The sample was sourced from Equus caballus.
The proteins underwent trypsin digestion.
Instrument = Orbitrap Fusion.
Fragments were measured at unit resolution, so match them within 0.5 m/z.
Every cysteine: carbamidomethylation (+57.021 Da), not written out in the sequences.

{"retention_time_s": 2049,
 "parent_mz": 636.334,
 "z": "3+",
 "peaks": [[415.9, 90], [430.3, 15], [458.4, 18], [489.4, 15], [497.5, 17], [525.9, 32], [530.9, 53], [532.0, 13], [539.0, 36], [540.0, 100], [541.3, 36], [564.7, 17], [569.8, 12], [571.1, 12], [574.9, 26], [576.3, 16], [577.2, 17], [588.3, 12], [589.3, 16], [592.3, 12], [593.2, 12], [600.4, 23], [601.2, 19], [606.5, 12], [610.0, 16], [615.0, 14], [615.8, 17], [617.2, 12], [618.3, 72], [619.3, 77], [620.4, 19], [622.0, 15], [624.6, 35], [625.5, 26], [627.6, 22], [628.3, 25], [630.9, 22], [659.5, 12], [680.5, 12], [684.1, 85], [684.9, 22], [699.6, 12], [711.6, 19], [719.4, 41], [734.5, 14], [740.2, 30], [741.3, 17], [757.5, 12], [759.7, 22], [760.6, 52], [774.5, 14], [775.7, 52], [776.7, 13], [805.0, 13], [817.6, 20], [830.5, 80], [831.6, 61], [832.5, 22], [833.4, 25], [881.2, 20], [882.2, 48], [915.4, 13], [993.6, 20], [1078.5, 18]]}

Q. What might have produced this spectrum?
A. KNQGIPEFYGDDIALVK [0.99]

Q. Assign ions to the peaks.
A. 430.3 = y4 | 830.5 = y8 | 415.9 = y8^2 | 993.6 = y9 | 497.5 = y9^2 | 571.1 = y10^2 | 684.1 = y12^2 | 541.3 = b5 | 881.2 = b16^2 or y16-H2O^2